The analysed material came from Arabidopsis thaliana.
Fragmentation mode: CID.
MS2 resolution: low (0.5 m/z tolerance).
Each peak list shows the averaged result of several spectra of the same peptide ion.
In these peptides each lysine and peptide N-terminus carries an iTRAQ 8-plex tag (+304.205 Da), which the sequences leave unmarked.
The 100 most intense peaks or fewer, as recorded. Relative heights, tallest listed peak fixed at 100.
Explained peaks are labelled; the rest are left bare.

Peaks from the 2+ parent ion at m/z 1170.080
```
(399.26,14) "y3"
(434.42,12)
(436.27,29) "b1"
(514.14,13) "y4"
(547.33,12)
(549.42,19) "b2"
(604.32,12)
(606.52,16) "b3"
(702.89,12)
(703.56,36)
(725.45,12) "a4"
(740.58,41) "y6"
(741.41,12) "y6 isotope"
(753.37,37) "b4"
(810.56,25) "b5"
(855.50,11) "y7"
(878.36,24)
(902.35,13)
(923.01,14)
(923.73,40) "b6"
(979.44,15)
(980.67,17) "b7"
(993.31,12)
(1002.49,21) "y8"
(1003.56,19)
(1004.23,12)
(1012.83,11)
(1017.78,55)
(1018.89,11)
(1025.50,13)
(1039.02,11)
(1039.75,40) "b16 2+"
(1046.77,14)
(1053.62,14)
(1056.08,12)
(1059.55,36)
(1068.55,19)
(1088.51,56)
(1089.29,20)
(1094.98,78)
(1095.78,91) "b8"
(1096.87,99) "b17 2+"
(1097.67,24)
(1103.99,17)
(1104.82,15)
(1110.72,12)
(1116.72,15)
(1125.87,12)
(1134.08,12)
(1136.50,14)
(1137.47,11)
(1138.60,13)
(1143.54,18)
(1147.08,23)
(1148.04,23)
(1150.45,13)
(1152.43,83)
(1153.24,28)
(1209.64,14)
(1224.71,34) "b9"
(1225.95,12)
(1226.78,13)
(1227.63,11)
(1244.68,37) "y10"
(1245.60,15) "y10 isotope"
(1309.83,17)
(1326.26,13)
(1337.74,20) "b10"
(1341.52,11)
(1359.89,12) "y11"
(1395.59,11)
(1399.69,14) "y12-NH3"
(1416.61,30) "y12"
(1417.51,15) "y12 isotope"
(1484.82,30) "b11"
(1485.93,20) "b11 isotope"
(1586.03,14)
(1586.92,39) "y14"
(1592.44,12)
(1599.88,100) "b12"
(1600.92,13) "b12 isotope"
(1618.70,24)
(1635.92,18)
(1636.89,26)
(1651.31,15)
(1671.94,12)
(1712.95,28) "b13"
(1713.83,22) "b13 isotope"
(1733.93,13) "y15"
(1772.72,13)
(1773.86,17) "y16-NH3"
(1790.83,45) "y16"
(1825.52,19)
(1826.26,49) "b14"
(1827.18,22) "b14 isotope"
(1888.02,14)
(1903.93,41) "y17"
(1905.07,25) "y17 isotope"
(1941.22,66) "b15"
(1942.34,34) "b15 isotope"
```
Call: MLGFGIGDELFDLIDHNE, 99%
Modified residues: only the fixed ones | Elemental formula: C98[13C]7H159N24[15N]O33S | Monoisotopic mass: 2338.1458 Da | Bond coverage: 17 of 17 | Order not shown by the fragments: none